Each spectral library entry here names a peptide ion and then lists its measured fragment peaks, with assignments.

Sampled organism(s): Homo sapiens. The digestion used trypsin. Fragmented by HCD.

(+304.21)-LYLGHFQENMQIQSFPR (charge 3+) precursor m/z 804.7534
110.0711;999 <imm. H>, 120.0805;197 <imm. F>, 167.0922;82, 175.1185;87 <y1+>, 245.0949;112, 253.1284;59
255.1447;90 <y2-NH3+>, 272.1710;95 <y2+>, 305.2152;82 <intact tag>, 328.1653;61, 392.1630;77, 418.2987;148 <b1+>
430.7692;196, 444.7668;214 <b5++>, 451.3198;132, 493.2764;96, 506.2708;80 <y4+>, 580.3632;75
581.3616;203 <b2+>, 582.3234;76 <b7++>, 634.3283;121 <y5+>, 646.8499;61 <b8++>, 694.4459;154 <b3+>, 703.8715;64 <b9++>
717.4230;80, 747.4118;113 <y6+>, 751.4667;674 <b4+>, 769.3871;75 <b10++>, 772.9130;114, 831.4664;90
875.4697;133 <y7+>, 888.5243;91 <b5+>, 987.5536;75, 1006.5107;116 <y8+>, 1118.5957;95, 1120.5527;189 <y9+>
1249.5935;166 <y10+>, 1360.6281;70 <y11-NH3+>, 1377.6499;178 <y11+>, 1524.7239;138 <y12+>
How sure: 99%

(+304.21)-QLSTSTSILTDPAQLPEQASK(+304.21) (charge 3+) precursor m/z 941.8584
141.1020;66 <internal PA-CO>, 169.0968;107 <internal PA>, 186.1233;108, 199.1072;62 <internal PE-CO>, 227.1022;87 <internal PE>, 297.1553;416 <internal PAQ>
355.1606;92 <internal PEQ>, 358.7172;68, 402.2325;97, 410.2392;85 <internal PAQL>, 412.1816;66 <internal DPAQ>, 433.2732;135 <b1+>
443.7520;65, 451.3204;203 <y1+>, 452.7565;65, 482.2751;139 <y6++>, 487.2672;263, 496.2723;142
538.3525;333 <y2+>, 546.3569;128 <b2+>, 552.8140;98, 609.3896;248 <y3+>, 633.3888;119 <b3+>, 720.4214;59 <y4-NH3+>
734.4399;141 <b4+>, 737.4473;160 <y4+>, 821.4685;106 <b5+>, 866.4884;71 <y5+>, 904.5031;56 <b6-H2O+>, 922.5159;113 <b6+>
963.5419;999 <y6+>, 991.5365;290 <b7-H2O+>, 1009.5474;270 <b7+>, 1076.6263;125 <y7+>, 1104.6211;179 <b8-H2O+>, 1122.6310;203 <b8+>
1235.7137;184 <b9+>, 1336.7623;64 <b10+>, 1372.7723;62 <y10+>, 1451.7892;279 <b11+>
How sure: 99%